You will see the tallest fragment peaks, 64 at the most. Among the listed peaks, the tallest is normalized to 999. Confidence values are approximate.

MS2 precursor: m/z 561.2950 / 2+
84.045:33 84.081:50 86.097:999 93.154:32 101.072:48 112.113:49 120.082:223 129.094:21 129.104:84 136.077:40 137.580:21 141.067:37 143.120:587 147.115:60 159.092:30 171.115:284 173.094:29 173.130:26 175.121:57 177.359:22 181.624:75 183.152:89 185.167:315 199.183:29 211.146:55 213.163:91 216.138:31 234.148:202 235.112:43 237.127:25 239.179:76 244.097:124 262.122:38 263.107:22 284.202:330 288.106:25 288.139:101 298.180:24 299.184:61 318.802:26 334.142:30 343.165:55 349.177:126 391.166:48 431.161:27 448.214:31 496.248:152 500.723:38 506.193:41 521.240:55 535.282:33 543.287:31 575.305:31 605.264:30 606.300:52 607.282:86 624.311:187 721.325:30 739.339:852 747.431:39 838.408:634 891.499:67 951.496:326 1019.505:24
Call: GLLVDQFDSK (0.99)
Mods: none; Calculated mass: 1120.5764 Da; Error: -0.9 ppm; Intensity explained: 81%; Backbone bonds with an ion: 8 of 9; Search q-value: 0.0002; Stretches of unproven order: G1-L2
Peak labels:
* 86.10 = immonium L/I
* 739.34 = y6
* 838.41 = y7
* 143.12 = a2
* 284.20 = b3
* 951.50 = y8
* 185.17 = internal LV-CO
* 171.12 = b2
* 120.08 = immonium F
* 234.15 = y2
* 624.31 = y5
* 496.25 = y4
* 349.18 = y3
* 244.10 = internal DQ
* 213.16 = internal LV
* 607.28 = y5-NH3
* 129.10 = y1-H2O
* 147.12 = y1
* 343.17 = internal VDQ
* 606.30 = y5-H2O
* 84.08 = immonium K-NH3
* 101.07 = immonium Q
* 391.17 = internal DQF
* 235.11 = internal FD-CO
* 506.19 = internal DQFD
* 84.05 = immonium Q-NH3
* 216.14 = y2-H2O
* 721.33 = y6-H2O
* 263.11 = internal FD

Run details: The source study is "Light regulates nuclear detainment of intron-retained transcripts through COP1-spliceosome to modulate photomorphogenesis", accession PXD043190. The sample comes from Arabidopsis thaliana. Experimental condition: genotype: DCS3 overexpression (HA tag); treatment: immunoprecipitation bait DCS3 (HA tag). Digestion protease: trypsin. MS2 spectra: HCD, acquired on Orbitrap Fusion.